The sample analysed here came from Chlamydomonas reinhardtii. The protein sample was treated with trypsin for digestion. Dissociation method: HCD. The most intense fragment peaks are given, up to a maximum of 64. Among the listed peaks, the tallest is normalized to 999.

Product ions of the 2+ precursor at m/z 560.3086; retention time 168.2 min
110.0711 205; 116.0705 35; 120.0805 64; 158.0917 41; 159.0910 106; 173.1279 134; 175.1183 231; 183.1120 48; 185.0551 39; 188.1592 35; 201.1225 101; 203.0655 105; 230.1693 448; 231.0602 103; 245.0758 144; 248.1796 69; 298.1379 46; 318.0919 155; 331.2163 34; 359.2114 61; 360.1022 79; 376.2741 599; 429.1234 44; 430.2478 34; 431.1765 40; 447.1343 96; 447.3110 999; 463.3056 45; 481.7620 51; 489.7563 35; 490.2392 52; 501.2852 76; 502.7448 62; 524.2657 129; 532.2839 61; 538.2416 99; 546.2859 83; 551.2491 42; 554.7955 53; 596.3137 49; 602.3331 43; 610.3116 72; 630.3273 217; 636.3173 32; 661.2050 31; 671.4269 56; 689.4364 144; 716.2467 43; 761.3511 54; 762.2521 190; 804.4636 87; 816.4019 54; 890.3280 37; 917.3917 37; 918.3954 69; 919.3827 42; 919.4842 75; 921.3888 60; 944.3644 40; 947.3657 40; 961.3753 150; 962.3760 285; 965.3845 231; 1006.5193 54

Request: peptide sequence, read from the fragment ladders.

Precursor m/z 560.3086, charge 2+, neutral mass 1118.603 Da.

Stepping through the y ions from the C-terminus, beginning from water plus a proton (19.018):
y1 376.2741: +357.2563 = K(+229.16)
y2 447.3110: +71.0369 = A
y4 689.4364: +242.1254 = possibly E + L/I
y5 804.4636: +115.0272 = D
y6 919.4842: +115.0206 = D
y7 1006.5193: +87.0351 = S
Between the last y ion and the whole peptide (MH+): 113.09 = L/I

b ladder (N-terminus first), start = proton (1.007):
b2 201.1225: +200.1152 = possibly L/I + S, or T + V
b4 431.1765: +230.0540 = possibly D + D

Combined: LSDD[242.1254 Da]AK[TMT6plex]. These steps give only the mass of each gap. L stands for leucine or isoleucine, which have the same mass.

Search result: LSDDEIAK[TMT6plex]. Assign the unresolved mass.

242.1254 = EI (calculated 242.127)
The whole peptide comes to 1118.602 Da, against 1118.603 measured.

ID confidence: 99%
Assignments:
  376.2741 y1
  447.3110 y2
  689.4364 y4
  804.4636 y5
  919.4842 y6
  1006.5193 y7
  201.1225 b2
  431.1765 b4
  671.4269 y4-H2O
  183.1120 b2-H2O
  298.1379 b3-H2O
  173.1279 a2
  318.0919 internal SDD
  360.1022 internal DDE
  447.1343 internal SDDE
  230.1693 cleaved tag